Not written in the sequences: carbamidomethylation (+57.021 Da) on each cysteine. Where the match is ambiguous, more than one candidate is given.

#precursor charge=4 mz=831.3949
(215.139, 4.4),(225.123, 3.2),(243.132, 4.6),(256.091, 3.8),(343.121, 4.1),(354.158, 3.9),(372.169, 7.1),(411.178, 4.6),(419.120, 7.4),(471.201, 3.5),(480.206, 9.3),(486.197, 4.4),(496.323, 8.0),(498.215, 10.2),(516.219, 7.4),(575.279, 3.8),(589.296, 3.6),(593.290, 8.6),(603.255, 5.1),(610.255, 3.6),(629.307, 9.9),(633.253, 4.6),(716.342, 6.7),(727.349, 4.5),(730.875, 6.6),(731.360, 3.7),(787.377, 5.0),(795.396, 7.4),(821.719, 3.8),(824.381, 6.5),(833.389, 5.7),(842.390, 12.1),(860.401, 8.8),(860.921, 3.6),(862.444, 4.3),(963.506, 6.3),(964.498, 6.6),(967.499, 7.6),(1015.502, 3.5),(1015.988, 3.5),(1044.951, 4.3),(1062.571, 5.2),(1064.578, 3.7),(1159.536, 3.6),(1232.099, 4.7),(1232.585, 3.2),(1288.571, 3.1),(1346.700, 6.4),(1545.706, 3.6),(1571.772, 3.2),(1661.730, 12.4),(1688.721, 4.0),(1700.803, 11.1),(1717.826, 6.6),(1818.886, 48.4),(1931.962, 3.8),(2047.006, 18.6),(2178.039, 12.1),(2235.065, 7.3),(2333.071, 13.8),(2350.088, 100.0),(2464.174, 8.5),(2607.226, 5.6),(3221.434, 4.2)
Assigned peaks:
a2: 215.139
b2-H2O: 225.123
b2: 243.132
b3: 372.169
int. N[+0.9840]GMD: 419.120
y4: 496.323
b5-H2O: 498.215
b6: 629.307
b7: 716.342
y14(2+): 730.875
y15(2+): 795.396
y23(3+): 821.719
b9-H2O: 842.390
b9: 860.401
y8: 862.444
y9: 963.506
y19-NH3(2+): 1015.502
y10: 1062.571
y23(2+): 1232.099
y12: 1346.700
y15-H2O: 1571.772
y16-NH3: 1700.803
y16: 1717.826
y17: 1818.886
y18: 1931.962
y19: 2047.006
y20: 2178.039
y21: 2235.065
y22-NH3: 2333.071
y22: 2350.088
y25: 2607.226
Suggested sequence: ELEGSLSGSIN[+0.9840]GMDITQEGGHFVTGGHDHLVK (0.90)
Mods: deamidation on N11; Molecular formula: C141H220N40O51S; Precursor mass error: -2.0 ppm; Share of listed intensity explained: 68%; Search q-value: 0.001; Observed mass: 3321.550 Da; Order not fixed by the main ion series: E1-L2, G4-L6, G8-S9, H21-F22, G25-D28, H29-K32

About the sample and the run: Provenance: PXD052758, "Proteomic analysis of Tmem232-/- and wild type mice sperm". The sample was taken from Mus musculus. The sample: material: sperm from caudal epididymis; time: 8 weeks old; multiplexed genotypes: Tmem232 knockout and wild type. Enzyme used for proteolysis: trypsin. Run on timsTOF Pro. Where isotope peaks gave a fragment's charge, it was converted to its singly charged m/z.